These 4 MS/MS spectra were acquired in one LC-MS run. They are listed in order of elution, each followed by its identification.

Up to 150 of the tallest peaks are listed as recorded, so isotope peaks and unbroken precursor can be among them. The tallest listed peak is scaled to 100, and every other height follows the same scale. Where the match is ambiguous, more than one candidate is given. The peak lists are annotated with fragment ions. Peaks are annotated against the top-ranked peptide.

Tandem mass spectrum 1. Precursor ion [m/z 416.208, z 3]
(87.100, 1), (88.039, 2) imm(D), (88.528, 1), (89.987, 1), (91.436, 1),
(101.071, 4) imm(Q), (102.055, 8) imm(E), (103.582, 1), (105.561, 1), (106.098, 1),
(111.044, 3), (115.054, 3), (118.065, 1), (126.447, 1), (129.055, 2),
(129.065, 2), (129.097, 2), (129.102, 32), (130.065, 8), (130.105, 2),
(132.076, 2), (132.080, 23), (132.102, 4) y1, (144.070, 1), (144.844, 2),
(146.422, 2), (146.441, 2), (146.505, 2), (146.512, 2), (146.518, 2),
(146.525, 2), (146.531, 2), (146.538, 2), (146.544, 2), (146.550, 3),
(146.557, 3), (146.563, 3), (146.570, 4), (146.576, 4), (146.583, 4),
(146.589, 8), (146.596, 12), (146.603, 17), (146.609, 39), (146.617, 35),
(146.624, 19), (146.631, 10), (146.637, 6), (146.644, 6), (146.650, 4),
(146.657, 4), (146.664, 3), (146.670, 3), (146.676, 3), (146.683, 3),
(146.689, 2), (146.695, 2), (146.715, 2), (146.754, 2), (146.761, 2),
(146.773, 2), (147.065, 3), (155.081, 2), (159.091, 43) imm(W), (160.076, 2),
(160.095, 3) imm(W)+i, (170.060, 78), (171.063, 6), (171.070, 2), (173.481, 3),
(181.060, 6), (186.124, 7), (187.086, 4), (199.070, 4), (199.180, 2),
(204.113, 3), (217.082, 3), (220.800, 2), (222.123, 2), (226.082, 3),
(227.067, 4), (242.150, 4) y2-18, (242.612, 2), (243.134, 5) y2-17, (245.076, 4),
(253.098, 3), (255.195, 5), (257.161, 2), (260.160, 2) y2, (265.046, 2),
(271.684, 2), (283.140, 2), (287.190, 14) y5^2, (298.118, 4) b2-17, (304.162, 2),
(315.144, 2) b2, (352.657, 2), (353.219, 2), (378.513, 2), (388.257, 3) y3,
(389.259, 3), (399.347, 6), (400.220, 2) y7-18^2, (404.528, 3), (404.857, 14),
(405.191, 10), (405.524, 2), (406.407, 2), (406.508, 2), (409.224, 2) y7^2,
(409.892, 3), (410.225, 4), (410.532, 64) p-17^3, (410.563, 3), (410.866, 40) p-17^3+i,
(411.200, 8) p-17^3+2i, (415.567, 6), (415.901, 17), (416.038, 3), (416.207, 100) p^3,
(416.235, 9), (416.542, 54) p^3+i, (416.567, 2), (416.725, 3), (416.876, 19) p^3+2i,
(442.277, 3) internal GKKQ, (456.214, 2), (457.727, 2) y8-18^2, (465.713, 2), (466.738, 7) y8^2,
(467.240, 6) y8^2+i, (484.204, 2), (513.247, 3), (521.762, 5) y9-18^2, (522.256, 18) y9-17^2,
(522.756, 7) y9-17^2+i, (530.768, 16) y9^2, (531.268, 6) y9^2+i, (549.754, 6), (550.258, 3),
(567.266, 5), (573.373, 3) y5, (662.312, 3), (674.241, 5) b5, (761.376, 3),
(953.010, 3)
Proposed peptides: {"WQDEDGKKQL": 0.99}
Modifications: none
Intensity explained: 44%
Organism: Homo sapiens
Precursor neutral mass: 1245.602 Da

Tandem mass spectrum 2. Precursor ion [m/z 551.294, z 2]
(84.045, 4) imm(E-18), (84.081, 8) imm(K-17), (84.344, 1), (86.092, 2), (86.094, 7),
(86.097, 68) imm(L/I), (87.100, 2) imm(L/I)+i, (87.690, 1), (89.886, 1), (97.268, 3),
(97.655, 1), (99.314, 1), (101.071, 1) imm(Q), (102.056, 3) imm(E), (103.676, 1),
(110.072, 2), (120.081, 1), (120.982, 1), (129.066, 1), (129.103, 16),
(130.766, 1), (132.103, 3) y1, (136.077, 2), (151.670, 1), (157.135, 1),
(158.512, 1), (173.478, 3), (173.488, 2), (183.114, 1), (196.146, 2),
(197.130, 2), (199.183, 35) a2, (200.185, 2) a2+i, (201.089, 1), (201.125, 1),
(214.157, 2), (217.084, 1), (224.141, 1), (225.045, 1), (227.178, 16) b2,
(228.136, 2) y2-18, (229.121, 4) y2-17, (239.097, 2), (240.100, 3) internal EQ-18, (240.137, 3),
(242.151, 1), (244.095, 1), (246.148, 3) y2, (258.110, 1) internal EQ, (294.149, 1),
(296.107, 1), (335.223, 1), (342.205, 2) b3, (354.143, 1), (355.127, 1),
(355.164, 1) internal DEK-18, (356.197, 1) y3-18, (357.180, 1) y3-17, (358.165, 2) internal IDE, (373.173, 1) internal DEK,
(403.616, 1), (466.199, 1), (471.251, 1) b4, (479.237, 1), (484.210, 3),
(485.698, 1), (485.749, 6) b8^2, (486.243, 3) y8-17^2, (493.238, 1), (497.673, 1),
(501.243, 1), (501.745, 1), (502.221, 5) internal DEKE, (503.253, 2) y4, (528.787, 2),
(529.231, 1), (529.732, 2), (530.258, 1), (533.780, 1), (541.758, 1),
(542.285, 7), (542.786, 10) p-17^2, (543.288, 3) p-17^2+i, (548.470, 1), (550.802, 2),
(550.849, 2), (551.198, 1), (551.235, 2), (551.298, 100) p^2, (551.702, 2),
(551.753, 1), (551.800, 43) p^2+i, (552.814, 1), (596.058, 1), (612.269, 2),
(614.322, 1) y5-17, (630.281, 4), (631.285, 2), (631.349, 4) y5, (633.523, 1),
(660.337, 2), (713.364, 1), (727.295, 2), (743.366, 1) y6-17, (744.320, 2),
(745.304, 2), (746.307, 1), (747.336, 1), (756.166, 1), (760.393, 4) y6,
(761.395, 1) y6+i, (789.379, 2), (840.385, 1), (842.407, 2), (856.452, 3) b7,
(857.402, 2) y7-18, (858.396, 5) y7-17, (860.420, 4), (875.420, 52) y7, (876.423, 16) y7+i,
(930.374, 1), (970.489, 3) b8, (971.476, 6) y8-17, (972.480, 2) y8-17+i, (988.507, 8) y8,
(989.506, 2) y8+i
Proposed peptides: {"IIDEKEQNL": 0.99}
Modifications: none
Intensity explained: 75%
Organism: Homo sapiens
Precursor neutral mass: 1100.573 Da

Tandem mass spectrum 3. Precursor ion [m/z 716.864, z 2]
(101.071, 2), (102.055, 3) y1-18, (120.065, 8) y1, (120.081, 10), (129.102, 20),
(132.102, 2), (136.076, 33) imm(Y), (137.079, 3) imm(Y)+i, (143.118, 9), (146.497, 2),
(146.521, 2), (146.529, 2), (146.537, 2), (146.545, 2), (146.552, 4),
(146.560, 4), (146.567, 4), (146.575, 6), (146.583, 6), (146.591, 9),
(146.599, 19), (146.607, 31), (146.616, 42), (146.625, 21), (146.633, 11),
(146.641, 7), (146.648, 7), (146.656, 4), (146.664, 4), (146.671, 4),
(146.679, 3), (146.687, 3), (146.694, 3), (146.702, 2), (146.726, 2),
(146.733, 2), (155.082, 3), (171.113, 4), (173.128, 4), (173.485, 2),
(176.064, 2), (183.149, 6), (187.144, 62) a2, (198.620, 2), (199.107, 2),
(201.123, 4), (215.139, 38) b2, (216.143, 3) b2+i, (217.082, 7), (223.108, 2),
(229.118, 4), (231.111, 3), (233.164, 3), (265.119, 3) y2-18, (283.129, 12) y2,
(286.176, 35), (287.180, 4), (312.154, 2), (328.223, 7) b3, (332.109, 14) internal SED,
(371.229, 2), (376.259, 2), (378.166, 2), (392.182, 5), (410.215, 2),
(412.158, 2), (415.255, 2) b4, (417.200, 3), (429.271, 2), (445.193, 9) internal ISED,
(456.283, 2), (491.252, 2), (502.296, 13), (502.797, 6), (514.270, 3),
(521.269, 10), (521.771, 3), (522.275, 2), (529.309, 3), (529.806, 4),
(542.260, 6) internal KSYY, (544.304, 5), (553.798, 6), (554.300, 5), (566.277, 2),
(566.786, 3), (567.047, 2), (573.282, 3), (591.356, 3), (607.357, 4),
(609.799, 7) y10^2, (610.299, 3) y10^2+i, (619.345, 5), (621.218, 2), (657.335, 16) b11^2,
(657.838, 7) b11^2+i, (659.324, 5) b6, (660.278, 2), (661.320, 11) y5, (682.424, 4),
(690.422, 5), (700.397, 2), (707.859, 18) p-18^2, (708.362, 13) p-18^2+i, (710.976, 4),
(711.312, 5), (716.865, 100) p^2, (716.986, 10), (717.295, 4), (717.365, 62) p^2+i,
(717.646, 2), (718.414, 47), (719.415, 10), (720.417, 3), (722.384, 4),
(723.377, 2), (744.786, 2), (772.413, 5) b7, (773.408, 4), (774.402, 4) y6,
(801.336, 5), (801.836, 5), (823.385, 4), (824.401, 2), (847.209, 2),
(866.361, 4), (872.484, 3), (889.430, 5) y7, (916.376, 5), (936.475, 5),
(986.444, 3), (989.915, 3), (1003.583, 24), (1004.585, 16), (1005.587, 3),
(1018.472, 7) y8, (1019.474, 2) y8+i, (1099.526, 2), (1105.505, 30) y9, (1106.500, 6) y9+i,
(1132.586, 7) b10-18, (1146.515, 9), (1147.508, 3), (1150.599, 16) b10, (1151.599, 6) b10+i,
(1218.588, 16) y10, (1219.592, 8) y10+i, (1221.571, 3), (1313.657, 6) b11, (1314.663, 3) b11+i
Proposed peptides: {"TLISEDIKSYYT": 0.99}
Modifications: none
Intensity explained: 46%
Organism: Homo sapiens
Precursor neutral mass: 1431.713 Da

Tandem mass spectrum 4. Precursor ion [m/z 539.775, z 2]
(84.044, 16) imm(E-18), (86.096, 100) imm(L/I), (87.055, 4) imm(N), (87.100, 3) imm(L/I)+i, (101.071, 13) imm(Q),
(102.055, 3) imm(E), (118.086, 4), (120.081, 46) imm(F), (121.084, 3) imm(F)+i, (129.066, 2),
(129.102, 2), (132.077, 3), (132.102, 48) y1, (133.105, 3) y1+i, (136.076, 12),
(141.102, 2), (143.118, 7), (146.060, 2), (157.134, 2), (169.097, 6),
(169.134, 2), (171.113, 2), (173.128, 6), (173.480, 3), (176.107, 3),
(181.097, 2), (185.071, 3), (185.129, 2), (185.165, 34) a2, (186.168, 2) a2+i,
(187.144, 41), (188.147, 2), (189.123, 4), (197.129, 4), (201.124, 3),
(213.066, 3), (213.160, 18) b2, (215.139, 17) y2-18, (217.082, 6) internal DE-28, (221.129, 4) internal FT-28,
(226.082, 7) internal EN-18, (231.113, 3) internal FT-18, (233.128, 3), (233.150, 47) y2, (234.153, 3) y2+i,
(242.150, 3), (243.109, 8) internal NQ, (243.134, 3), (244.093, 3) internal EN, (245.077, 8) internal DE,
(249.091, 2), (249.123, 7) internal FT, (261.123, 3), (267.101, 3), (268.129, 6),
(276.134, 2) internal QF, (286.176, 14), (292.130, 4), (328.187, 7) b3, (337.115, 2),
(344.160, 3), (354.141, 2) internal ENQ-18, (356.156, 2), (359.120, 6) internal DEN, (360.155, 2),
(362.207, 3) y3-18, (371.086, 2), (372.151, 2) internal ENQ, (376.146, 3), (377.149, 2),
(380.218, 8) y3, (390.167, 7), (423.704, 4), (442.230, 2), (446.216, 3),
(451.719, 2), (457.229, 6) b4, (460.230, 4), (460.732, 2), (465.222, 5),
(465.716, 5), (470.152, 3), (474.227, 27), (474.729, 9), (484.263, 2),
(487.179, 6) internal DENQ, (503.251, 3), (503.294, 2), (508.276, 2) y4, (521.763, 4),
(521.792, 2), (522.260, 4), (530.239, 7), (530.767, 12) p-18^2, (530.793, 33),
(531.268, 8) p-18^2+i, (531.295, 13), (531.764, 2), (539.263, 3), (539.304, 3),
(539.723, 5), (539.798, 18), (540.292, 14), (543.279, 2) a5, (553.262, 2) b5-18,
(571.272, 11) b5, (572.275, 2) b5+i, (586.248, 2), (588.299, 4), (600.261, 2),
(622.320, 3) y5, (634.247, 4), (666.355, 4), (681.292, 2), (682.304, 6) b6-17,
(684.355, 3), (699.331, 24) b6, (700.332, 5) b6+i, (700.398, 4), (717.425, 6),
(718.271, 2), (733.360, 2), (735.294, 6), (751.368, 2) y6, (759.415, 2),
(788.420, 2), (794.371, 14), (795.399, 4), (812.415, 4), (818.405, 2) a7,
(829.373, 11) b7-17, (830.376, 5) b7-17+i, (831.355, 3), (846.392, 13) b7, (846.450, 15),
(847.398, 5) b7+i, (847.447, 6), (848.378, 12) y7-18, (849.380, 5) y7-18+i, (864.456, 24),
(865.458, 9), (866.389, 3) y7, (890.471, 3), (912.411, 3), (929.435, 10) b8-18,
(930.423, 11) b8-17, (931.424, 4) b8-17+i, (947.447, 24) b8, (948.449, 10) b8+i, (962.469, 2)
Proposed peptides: {"LVDENQFTL": 0.99}
Modifications: none
Intensity explained: 56%
Organism: Homo sapiens
Precursor neutral mass: 1077.535 Da

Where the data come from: The sample material stems from Homo sapiens. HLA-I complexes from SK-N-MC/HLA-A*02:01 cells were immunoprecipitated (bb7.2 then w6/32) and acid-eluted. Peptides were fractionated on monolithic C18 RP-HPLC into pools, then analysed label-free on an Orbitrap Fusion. The sample: run type: fraction series; strain: SK-N-MC expressing HLA-A*02:01; material: cells; health: Ewing sarcoma; treatment: interferon gamma; dose: 100 IU/mL; time: 24 h; extract: HLA class I peptides (bb7.2 immunoprecipitation); fraction: 2. Protease: none. Fragmentation was carried out by HCD, with Orbitrap Fusion as the instrument.